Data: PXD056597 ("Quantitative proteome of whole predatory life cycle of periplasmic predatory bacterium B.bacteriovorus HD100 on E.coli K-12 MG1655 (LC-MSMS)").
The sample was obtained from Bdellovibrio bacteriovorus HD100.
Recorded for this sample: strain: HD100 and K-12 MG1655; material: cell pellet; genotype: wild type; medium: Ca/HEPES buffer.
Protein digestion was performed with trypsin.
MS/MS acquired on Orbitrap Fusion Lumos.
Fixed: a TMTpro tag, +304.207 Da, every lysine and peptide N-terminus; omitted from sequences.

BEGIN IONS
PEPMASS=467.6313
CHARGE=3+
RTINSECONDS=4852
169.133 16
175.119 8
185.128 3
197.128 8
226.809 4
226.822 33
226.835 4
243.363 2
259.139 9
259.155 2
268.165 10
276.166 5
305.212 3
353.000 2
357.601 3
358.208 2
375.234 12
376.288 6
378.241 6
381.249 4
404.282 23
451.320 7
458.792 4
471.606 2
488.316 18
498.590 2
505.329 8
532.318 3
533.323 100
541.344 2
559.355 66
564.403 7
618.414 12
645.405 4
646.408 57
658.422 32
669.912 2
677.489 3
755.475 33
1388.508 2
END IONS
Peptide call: VEIPVALVTR - 50% or VELPVALVTR - 50%
These differ only by I and L, which have the same mass.
Annotated peaks for the leading candidate: 169.133 = internal PV-28 | 175.119 = y_1 | 185.128 = internal AL | 197.128 = internal PV | 259.139 = y_2-17 | 268.165 = internal PVA | 276.166 = y_2 | 305.212 = intact tag | 358.208 = y_3-17 | 375.234 = y_3 | 376.288 = a_1 | 378.241 = y_7^2+ | 381.249 = internal IPVA | 404.282 = b_1 | 488.316 = y_4 | 505.329 = a_2 | 533.323 = b_2 | 541.344 = y_5-18 | 559.355 = y_5 | 618.414 = a_3 | 646.408 = b_3 | 658.422 = y_6 | 755.475 = y_7